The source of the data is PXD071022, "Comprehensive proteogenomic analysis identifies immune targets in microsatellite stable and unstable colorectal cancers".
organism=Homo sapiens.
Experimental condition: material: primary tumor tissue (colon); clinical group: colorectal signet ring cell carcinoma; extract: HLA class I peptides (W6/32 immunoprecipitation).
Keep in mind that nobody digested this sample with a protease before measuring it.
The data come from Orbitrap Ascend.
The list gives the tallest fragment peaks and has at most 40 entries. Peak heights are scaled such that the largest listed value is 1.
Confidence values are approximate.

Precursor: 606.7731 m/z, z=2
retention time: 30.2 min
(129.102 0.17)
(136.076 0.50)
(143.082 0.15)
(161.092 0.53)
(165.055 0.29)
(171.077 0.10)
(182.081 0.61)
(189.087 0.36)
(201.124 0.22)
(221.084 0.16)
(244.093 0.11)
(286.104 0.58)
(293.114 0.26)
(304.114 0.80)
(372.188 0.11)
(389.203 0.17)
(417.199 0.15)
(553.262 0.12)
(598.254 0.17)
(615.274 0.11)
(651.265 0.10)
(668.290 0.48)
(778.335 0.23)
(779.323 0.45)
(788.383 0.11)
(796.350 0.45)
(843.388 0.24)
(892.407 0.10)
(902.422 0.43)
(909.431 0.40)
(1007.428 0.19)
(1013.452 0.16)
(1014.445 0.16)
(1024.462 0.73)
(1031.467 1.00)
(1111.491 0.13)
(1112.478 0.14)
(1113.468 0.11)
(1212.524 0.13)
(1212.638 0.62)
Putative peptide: TSDLQDKNEY
Reliability: 0.99
Runners-up: nothing close
Mods: none
Theoretical neutral mass: 1211.5306 Da
Error: +0.9 ppm
Intensity explained: 81%
Bond coverage: 9 of 9
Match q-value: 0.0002
From protein: Nucleoporin Nup37 (NUP37, Q8NFH4)
Residues: 108-117
Fragment ions:
1031.467  b9
304.114  b3
1024.462  y8
182.081  y1
286.104  b3-H2O
161.092  a2
136.076  Y immonium
668.290  y5
779.323  y6-NH3
796.350  y6
902.422  b8
909.431  y7
189.087  b2
293.114  y2-H2O
778.335  y6-H2O
1007.428  y8-NH3
598.254  p-NH3^2
389.203  a4
1014.445  b9-NH3
1013.452  b9-H2O
417.199  b4
1111.491  y9
553.262  y4
244.093  internal QD
788.383  b7
372.188  internal QDK
892.407  y7-NH3
171.077  b2-H2O
651.265  y5-NH3